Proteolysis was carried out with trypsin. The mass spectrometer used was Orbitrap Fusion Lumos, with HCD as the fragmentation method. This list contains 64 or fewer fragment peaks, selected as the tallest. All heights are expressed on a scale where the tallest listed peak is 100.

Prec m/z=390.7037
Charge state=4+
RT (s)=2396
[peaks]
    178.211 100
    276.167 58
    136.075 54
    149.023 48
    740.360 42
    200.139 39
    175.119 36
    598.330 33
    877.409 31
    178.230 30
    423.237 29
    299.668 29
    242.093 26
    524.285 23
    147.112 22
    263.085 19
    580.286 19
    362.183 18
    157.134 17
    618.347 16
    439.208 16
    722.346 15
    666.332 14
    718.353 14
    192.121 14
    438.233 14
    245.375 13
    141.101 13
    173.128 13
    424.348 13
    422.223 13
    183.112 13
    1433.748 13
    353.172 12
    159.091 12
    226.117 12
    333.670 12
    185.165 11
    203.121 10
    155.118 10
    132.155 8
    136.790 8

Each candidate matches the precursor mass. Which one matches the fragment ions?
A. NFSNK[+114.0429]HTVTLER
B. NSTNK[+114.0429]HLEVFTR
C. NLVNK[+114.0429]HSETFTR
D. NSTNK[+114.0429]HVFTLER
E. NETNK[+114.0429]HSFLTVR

Candidate C.

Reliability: high
Peak labels:
y_1	175.12
a_2	200.14
y_2	276.17
y_3	423.24
y_7++	439.21
y_4	524.29
y_6-H2O	722.35
y_6	740.36
y_7	877.41